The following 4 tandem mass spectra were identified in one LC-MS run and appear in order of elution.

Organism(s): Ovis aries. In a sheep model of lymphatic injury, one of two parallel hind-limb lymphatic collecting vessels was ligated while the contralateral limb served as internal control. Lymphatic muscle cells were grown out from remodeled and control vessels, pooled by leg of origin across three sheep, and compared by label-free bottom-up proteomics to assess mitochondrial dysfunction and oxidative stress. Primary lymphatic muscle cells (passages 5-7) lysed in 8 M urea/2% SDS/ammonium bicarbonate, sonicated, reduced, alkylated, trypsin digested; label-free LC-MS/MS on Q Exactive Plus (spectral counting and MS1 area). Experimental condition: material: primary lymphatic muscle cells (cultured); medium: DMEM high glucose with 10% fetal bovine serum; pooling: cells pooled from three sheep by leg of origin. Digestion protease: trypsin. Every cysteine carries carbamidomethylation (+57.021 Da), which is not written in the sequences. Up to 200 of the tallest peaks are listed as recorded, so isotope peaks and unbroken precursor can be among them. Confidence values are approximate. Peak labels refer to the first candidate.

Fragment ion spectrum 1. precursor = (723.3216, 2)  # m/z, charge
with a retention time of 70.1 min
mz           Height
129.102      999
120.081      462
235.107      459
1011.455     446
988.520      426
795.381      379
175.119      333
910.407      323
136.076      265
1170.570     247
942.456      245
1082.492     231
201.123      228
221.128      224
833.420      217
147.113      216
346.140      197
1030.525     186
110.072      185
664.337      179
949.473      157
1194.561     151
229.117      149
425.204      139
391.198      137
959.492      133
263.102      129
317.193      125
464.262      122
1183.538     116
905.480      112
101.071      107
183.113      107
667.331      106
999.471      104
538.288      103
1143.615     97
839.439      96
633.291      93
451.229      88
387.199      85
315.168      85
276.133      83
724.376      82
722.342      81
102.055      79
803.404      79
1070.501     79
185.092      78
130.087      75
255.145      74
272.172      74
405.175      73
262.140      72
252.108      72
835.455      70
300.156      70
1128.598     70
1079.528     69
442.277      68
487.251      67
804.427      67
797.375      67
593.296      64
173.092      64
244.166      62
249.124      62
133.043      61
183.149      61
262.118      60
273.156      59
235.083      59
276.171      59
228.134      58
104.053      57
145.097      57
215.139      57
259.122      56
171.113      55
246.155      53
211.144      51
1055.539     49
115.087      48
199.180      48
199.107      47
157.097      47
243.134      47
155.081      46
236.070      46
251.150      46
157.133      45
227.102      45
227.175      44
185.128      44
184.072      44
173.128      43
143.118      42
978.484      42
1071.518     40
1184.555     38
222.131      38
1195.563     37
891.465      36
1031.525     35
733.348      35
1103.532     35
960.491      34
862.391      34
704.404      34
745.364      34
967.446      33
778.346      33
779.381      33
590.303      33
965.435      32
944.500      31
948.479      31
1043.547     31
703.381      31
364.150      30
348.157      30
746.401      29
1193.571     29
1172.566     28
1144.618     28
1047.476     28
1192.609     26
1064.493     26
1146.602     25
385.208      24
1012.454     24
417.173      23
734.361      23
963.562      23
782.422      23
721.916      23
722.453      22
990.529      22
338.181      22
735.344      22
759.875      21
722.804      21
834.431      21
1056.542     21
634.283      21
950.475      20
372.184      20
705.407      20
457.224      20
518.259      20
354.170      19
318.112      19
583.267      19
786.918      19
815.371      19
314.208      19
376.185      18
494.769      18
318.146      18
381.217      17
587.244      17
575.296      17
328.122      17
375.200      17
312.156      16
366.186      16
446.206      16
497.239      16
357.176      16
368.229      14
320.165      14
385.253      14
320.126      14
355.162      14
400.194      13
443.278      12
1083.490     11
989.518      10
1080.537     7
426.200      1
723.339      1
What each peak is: 102.055 -> E immonium | 104.053 -> M immonium | 120.081 -> F immonium | 175.119 -> y1 | 235.107 -> a2 | 246.155 -> y2 | 263.102 -> b2 | 317.193 -> y3 | 318.112 -> internal DMA | 346.140 -> b3-H2O | 348.157 -> internal AEF | 364.150 -> b3 | 417.173 -> b4-H2O | 464.262 -> y4 | 575.296 -> y5-H2O | 583.267 -> y11-H2O 2+ | 593.296 -> y5 | 664.337 -> y6 | 778.346 -> y7-NH3 | 795.381 -> y7 | 910.407 -> y8 | 1011.455 -> y9 | 1012.454 -> y9 isotope | 1064.493 -> y10-H2O | 1082.492 -> y10 | 1083.490 -> y10 isotope | 1183.538 -> y11
Proposed peptides:
  DFTATDMAEFAAR	99%
Probably mixed in: GSGVIAGVWLEEAR (2+, m/z 722.38): 375.200 -> y3 | 803.404 -> y6 | 959.492 -> y8 | 1030.525 -> y9 | 1143.615 -> y10

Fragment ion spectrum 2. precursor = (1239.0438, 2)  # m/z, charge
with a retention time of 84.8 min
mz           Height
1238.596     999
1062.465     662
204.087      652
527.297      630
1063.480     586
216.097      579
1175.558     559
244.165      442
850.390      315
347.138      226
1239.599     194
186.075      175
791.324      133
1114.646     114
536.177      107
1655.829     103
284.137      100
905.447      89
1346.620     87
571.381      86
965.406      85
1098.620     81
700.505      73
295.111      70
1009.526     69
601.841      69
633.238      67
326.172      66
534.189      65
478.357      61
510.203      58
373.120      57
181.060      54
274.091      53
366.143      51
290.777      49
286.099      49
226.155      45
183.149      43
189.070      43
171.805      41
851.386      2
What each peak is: 216.097 -> b2 | 226.155 -> y2-H2O | 244.165 -> y2 | 284.137 -> internal PW | 295.111 -> internal MY | 326.172 -> internal LPD | 347.138 -> b3 | 373.120 -> internal PDC | 510.203 -> b4 | 527.297 -> y4 | 536.177 -> internal PDCY | 850.390 -> y6 | 965.406 -> y7 | 1062.465 -> y8 | 1175.558 -> y9
Proposed peptides:
  SQMYSADYDQILPDCYPWPK	90%

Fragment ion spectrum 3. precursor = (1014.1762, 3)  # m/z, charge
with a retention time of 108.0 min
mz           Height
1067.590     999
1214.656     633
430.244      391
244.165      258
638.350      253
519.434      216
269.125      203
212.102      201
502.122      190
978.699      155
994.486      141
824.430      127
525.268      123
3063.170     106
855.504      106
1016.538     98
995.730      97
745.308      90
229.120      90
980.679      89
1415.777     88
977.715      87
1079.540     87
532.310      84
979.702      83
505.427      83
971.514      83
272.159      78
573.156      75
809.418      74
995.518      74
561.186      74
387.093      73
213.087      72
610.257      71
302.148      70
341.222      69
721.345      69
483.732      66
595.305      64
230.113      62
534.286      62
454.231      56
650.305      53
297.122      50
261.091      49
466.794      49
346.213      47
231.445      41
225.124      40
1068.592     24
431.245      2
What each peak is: 212.102 -> internal GAT-H2O | 213.087 -> internal PD | 229.120 -> internal VE | 230.113 -> internal GAT | 244.165 -> y2 | 272.159 -> b3 | 430.244 -> y3 | 431.245 -> y3 isotope | 454.231 -> internal PDLGA | 525.268 -> internal PDLGAA | 532.310 -> b5 | 809.418 -> b7 | 855.504 -> y8 | 1067.590 -> y10 | 1068.592 -> y10 isotope | 1214.656 -> y11
Proposed peptides:
  VATFLNYMSDVEAGGATVFPDLGAAIWPK	90%

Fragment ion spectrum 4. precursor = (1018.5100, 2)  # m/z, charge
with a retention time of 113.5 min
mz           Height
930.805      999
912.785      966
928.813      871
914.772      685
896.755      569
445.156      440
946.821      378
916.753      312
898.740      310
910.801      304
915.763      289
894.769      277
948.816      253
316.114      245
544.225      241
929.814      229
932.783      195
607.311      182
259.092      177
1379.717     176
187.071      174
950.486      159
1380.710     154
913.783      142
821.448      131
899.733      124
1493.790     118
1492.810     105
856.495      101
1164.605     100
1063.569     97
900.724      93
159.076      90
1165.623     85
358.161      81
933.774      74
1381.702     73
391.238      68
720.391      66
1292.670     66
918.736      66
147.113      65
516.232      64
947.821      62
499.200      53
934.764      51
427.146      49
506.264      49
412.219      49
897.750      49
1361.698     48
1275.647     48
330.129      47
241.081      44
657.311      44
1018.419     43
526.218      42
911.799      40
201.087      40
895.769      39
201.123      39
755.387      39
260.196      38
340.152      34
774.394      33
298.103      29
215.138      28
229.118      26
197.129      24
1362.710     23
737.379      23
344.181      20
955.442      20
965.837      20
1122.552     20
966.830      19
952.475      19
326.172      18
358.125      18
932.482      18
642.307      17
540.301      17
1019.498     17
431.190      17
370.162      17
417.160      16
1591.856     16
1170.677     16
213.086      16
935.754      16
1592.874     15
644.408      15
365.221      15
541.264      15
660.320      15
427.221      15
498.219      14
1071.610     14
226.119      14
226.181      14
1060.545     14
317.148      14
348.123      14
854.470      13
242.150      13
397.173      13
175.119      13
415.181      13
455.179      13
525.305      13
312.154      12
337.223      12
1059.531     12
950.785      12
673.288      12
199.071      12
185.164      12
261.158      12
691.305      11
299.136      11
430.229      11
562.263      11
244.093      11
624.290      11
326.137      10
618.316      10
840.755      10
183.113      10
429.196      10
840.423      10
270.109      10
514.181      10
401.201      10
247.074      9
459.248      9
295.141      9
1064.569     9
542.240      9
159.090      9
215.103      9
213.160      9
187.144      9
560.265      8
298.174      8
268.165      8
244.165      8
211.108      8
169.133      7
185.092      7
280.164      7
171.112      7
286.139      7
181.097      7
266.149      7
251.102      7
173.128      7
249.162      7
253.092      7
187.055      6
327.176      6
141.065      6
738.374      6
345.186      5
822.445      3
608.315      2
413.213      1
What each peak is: 147.113 -> y1 | 159.076 -> a2 | 187.071 -> b2 | 260.196 -> y2 | 298.103 -> b3-H2O | 316.114 -> b3 | 326.172 -> internal TIE-H2O | 327.176 -> internal TIE-H2O isotope | 330.129 -> internal AEE | 340.152 -> internal EEV-H2O | 344.181 -> internal TIE | 345.186 -> internal TIE isotope | 348.123 -> internal TDM | 358.161 -> internal EEV | 391.238 -> y3 | 417.160 -> a4 | 427.146 -> b4-H2O | 429.196 -> internal AEEV | 430.229 -> internal ISQT | 445.156 -> b4 | 506.264 -> y4 | 516.232 -> a5 | 526.218 -> b5-H2O | 544.225 -> b5 | 607.311 -> y5 | 608.315 -> y5 isotope | 657.311 -> b6 | 720.391 -> y6 | 821.448 -> y7 | 822.445 -> y7 isotope | 932.482 -> y8-H2O | 950.486 -> y8 | 952.475 -> y17-NH3 2+ | 955.442 -> b9-H2O | 1063.569 -> y9 | 1064.569 -> y9 isotope | 1164.605 -> y10 | 1275.647 -> y11-NH3 | 1292.670 -> y11 | 1361.698 -> y12-H2O | 1362.710 -> y12-H2O isotope | 1379.717 -> y12 | 1380.710 -> y12 isotope | 1591.856 -> y14
Proposed peptides:
  DAEEVISQTIETITDMIK	99%